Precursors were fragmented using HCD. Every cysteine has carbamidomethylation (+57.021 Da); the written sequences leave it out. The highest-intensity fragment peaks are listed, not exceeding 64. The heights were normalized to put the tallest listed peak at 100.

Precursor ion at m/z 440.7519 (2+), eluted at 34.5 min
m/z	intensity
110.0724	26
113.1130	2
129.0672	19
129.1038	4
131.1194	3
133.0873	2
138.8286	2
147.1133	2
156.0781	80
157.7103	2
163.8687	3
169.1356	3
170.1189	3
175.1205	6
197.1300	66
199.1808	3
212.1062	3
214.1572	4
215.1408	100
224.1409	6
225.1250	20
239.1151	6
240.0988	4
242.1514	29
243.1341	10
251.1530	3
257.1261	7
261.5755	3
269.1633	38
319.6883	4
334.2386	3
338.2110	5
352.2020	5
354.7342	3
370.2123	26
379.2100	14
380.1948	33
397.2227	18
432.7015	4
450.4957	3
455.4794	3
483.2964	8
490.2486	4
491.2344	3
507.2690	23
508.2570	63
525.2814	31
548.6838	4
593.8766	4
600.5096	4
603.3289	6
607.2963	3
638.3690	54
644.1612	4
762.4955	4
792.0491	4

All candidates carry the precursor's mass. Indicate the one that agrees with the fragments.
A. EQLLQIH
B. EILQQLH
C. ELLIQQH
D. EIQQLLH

B
Matched b and y ion counts: 3 for A, 7 for B, 5 for C and 5 for D.

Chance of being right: 0.99
Fragment matches:
* 156.0781 = y(1)+
* 269.1633 = y(2)+
* 397.2227 = y(3)+
* 525.2814 = y(4)+
* 638.3690 = y(5)+
* 319.6883 = y(5)++
* 243.1341 = b(2)+
* 251.1530 = y(2)-H2O+
* 379.2100 = y(3)-H2O+
* 380.1948 = y(3)-NH3+
* 507.2690 = y(4)-H2O+
* 508.2570 = y(4)-NH3+
* 225.1250 = b(2)-H2O+
* 338.2110 = b(3)-H2O+
* 215.1408 = a(2)+
* 214.1572 = internal LQ-CO
* 242.1514 = internal LQ
* 257.1261 = internal QQ
* 370.2123 = internal LQQ
* 483.2964 = internal ILQQ
* 110.0724 = immonium H